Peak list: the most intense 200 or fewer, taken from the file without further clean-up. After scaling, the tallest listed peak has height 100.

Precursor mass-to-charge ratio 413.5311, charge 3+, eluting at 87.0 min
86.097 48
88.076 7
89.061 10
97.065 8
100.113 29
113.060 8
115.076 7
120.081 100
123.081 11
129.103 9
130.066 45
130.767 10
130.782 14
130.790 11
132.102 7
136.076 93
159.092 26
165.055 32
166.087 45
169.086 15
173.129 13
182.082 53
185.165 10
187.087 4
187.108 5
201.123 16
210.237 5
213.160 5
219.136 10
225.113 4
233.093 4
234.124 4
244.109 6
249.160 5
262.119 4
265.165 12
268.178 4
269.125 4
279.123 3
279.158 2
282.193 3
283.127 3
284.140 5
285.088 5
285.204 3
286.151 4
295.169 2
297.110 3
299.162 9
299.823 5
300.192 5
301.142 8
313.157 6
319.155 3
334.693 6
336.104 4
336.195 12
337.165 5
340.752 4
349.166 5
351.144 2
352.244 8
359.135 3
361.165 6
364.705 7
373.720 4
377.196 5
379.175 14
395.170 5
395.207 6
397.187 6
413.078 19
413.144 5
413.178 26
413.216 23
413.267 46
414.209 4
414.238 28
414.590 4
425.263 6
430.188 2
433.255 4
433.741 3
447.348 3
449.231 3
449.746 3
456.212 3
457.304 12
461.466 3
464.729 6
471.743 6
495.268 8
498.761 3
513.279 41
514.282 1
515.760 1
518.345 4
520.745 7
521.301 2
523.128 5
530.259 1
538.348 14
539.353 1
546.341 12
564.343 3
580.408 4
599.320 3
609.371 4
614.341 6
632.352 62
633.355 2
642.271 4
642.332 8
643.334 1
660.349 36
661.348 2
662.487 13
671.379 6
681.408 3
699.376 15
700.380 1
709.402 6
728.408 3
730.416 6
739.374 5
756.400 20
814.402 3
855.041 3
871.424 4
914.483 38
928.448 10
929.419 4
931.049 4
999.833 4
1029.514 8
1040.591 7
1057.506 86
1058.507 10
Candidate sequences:
- KRMPWGWDY (prob. 99%)
Elemental formula: C59H79N15O13S; Calculated monoisotopic mass: 1237.5702 Da; Precursor error: +1.0 ppm; Matched intensity: 23%; Backbone bonds with an ion: 5 of 8; Protein: SWI/SNF-related matrix-associated actin-dependent regulator of chromatin subfamily A-like protein 1 (SMARCAL1, Q9NZC9); Species: Homo sapiens
Ion assignments: 136.076 Imm-Y, 1057.506 b(8), 182.082 y(1), 159.092 Imm-W, 756.400 b(6), 699.376 b(5), 1058.507 b(8) M+1, 1029.514 a(8), 520.745 b(8)-NH3 2+, 671.379 a(5), 471.743 b(7) 2+, 739.374 b(6)-NH3, 268.178 b(2)-NH3, 642.271 int. PWGWD, 359.135 int. GWD, 728.408 a(6), 297.110 y(2), 285.204 b(2), 430.188 int. WGW, 700.380 b(5) M+1

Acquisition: The sample was prepared from Homo sapiens. Recorded for this sample: material: xenograft tumor from NSG mouse; clinical group: acute myeloid leukemia; extract: MHC class I peptides. The spectra come from peptides that were not subjected to protease digestion. Mass spectrometer: Q Exactive HF.